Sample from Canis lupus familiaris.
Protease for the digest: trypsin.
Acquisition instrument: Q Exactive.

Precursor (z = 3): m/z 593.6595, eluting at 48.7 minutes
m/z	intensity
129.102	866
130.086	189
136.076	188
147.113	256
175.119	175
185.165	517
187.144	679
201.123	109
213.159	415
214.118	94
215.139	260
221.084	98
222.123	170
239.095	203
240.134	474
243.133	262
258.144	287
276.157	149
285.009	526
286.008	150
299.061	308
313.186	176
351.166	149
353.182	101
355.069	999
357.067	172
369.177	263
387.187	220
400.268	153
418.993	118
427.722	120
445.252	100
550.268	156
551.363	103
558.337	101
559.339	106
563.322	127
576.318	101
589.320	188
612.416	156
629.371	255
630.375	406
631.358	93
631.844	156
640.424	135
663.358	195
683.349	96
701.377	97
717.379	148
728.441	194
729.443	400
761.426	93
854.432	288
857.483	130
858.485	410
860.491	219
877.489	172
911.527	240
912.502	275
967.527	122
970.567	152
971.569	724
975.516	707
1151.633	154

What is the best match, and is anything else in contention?
EKELQALLHQAIEEK
P(correct): 99%

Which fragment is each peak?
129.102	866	y1-H2O+
130.086	189	y1-NH3+
136.076	188	none
147.113	256	y1+
175.119	175	none
185.165	517	none
187.144	679	none
201.123	109	none
213.159	415	none
214.118	94	none
215.139	260	none
221.084	98	none
222.123	170	none
239.095	203	none
240.134	474	b2-H2O+
243.133	262	none
258.144	287	b2+
276.157	149	y2+
285.009	526	none
286.008	150	none
299.061	308	none
313.186	176	internal LQA
351.166	149	none
353.182	101	none
355.069	999	none
357.067	172	none
369.177	263	b3-H2O+
387.187	220	b3+
400.268	153	none
418.993	118	none
427.722	120	y7++
445.252	100	none
550.268	156	none
551.363	103	none
558.337	101	none
559.339	106	none
563.322	127	none
576.318	101	y10++
589.320	188	y5+
612.416	156	none
629.371	255	none
630.375	406	none
631.358	93	b11++
631.844	156	y11-NH3++
640.424	135	none
663.358	195	none
683.349	96	none
701.377	97	none
717.379	148	y6+
728.441	194	none
729.443	400	none
761.426	93	y13++
854.432	288	y7+
857.483	130	none
858.485	410	none
860.491	219	none
877.489	172	none
911.527	240	none
912.502	275	none
967.527	122	y8+
970.567	152	none
971.569	724	none
975.516	707	none
1151.633	154	y10+

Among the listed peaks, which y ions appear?
y1, y2, y5, y6, y7, y8, y10 and y13.

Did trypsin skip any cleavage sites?
1 skipped, after K2.

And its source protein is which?
mitogen-activated protein kinase kinase kinase (MAP3K5, A0A8C0M897), residues 1255 to 1269.